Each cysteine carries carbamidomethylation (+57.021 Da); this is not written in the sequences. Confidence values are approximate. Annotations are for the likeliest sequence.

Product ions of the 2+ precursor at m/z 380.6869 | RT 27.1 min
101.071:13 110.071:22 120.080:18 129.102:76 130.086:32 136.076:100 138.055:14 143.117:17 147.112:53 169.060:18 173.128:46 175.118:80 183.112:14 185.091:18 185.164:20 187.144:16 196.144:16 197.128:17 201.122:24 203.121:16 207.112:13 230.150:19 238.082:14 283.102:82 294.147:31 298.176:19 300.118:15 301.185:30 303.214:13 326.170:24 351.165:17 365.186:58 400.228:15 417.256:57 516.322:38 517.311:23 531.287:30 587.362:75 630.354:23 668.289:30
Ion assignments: [(147.112, "y1"), (294.147, "y2"), (365.186, "y3"), (169.060, "b2"), (283.102, "b3"), (129.102, "y1-H2O"), (130.086, "y1-NH3"), (230.150, "y2-CH4SO"), (301.185, "y3-CH4SO"), (101.071, "imm(Q)")]
Suggested sequence: [-17.0265]-QGNLAM[+15.9949]K
How sure: firm, 99%
Molecular formula: C31H53N9O11S
Error: +0.9 ppm
Intensity explained: 33%
Bond coverage: 5 of 6
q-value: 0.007
Protein: 4-hydroxybutyryl-CoA dehydratase/vinylacetyl-CoA-Delta-isomerase (HMPREF9195_01869, A0AA87NQI7)
Observed mass: 759.359 Da

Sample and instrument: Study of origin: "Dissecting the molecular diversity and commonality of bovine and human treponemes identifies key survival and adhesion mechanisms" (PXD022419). Enzymatic digestion was performed using trypsin. Tandem mass spectra were obtained on Q Exactive.